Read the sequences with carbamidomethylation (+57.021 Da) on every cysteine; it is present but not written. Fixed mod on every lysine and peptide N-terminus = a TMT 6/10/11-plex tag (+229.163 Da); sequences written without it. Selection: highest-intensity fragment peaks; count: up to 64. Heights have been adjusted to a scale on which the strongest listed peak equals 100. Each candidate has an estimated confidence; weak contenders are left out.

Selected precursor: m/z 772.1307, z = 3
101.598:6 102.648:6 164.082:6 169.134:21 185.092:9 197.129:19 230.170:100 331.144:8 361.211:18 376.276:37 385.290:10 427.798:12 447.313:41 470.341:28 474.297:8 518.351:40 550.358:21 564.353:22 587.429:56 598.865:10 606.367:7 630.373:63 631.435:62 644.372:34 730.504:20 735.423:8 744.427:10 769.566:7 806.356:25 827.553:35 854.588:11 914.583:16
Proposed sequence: KPIGLCCISPVLAAK - 99%
Mods: only the fixed ones | Bonds covered: 11 of 14 | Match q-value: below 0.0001 | Neutral mass: 2313.370 Da
Fragment annotation: tag ion (230.170), y4 (631.435), b1 (587.429), y2 (447.313), y3 (518.351), y1 (376.276), y6 (827.553), b7^2 (644.372), b6^2 (564.353), int(PV-28) (169.134), y5 (730.504), int(PV) (197.129), y7 (914.583), b4^2 (427.798), b4 (854.588), b9^2 (744.427), int(SP) (185.092), int(GLC) (331.144), b9-18^2 (735.423), a3 (769.566)

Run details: Taxonomy: Danio rerio. Sample details: material: testis; time: 21 days exposure. Digestion was done with trypsin. The instrument was Q Exactive.